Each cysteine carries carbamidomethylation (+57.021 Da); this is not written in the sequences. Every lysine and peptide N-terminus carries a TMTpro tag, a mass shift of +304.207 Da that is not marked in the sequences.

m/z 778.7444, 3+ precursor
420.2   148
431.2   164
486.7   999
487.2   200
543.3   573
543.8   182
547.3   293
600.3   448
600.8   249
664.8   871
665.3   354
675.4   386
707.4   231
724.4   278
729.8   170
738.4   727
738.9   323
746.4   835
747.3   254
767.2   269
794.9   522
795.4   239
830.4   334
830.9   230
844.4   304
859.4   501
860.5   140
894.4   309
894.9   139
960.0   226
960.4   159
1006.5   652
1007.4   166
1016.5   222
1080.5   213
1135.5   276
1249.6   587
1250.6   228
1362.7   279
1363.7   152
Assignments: 547.3 = y_4; 675.4 = y_5; 746.4 = y_6; 859.4 = y_7; 1006.5 = y_8; 1135.5 = y_9; 1249.6 = y_10; 1362.7 = y_11; 420.2 = b_1; 707.4 = b_4; 844.4 = b_5; 486.7 = b_6++; 600.3 = b_8++; 664.8 = b_9++; 738.4 = b_10++; 794.9 = b_11++; 830.4 = b_12++; 894.4 = b_13++; 960.0 = b_14++; 1016.5 = b_15++; 1080.5 = b_16++; 543.3 = b_7++ or y_13+++; 747.3 = y_6 isotope; 860.5 = y_7 isotope; 1007.4 = y_8 isotope; 1250.6 = y_10 isotope; 1363.7 = y_11 isotope
Suggested sequence: DLSSHQLNEFLAQMLQR
Assignment confidence: 0.99
Next best: none in contention
Modifications: only the fixed ones
Molecular formula: C95[13C]7H165N27[15N]2O31S
Monoisotopic mass: 2333.2123 Da
Share of listed intensity explained: 79%
Bonds covered: 14 of 16
Order not fixed by the main ion series: L2-S4

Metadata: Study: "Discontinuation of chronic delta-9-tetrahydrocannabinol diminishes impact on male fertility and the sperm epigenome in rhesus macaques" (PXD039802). Sample species: Macaca mulatta. Sample conditions: run type: fraction series; material: seminal fluid; mixed conditions: pre-THC, moderate THC, heavy THC and post-discontinuation samples plus pooled reference. Proteolysis: trypsin. The mass spectrometer was Orbitrap Fusion. Low-resolution MS/MS; allow 0.5 m/z on fragment masses.